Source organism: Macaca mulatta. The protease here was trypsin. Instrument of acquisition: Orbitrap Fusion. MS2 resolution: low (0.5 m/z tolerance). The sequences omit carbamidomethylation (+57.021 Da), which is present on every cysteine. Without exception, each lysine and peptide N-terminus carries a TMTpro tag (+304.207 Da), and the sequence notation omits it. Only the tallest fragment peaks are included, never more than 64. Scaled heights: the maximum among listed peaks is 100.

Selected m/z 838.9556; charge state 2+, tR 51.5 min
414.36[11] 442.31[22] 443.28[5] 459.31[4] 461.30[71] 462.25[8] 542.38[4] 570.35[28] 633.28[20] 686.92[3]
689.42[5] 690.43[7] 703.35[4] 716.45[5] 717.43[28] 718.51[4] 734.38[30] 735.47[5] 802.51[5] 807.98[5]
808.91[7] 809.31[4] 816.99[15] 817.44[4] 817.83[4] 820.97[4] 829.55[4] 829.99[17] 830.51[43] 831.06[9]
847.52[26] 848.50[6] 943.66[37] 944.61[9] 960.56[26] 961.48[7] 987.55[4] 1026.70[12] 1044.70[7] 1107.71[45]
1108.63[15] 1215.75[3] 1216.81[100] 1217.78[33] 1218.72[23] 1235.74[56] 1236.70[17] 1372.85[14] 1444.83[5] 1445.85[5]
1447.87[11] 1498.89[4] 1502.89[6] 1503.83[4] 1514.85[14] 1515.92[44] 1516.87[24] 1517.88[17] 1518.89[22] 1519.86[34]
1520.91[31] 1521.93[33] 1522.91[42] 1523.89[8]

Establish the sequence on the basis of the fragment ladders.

Charge 2+ and m/z 838.9556 put the neutral mass of the precursor at 1675.897 Da.

The y-ion series, read from the C-terminus, with a start of 19.018 (water plus a proton):
y ion 461.30: +442.28 = unidentified residues
y ion 633.28: +171.98 = possibly A + T, or D + G (order not shown)
y ion 734.38: +101.10 = T
y ion 847.52: +113.14 = L/I
y ion 960.56: +113.04 = L/I
y ion 1107.71: +147.15 = F
y ion 1235.74: +128.03 = Q
MH+ exceeds the last y ion by 441.16, corresponding to H with the terminal +304.21

We read the b series from the N-terminus, starting from a proton (1.007):
b1 442.31: +441.30 = H with the terminal +304.21
b2 570.35: +128.04 = Q
b3 717.43: +147.08 = F
b5 943.66: +226.23 = possibly E + P, or L/I + L/I (order not shown)
b6 1044.70: +101.04 = T
b8 1216.81: +172.11 = possibly A + T, or D + G (order not shown)
b10 1445.85: +229.04 = possibly D + N, or Q + T (order not shown)
b11 1502.89: +57.04 = G
Last b ion to MH+ minus water: 156.00 = R

Together the steps give HQFLLT[gap 172.11][gap 229.04]GR, with each open stretch written as its mass. Read L as L or I.

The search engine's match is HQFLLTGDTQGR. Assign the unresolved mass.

The gap of 172.11 is GD, calculated 172.048.
The gap of 229.04 is TQ, calculated 229.106.
The peptide's calculated mass is 1675.897 Da.

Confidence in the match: near certain, 99%
Matched peaks:
  461.30 y4
  633.28 y6
  734.38 y7
  847.52 y8
  960.56 y9
  1107.71 y10
  1235.74 y11
  442.31 b1
  570.35 b2
  717.43 b3
  943.66 b5
  1044.70 b6
  1216.81 b8
  1445.85 b10
  1502.89 b11
  716.45 y7-H2O
  829.55 y8-H2O
  1026.70 b6-H2O
  414.36 a1
  542.38 a2
  689.42 a3
  802.51 a4
  829.99 p-H2O²⁺
  462.25 y4 M+1
  718.51 b3 M+1
  735.47 y7 M+1
  848.50 y8 M+1
  944.61 b5 M+1
  961.48 y9 M+1
  1108.63 y10 M+1
  1217.78 b8 M+1
  1236.70 y11 M+1
  1503.83 b11 M+1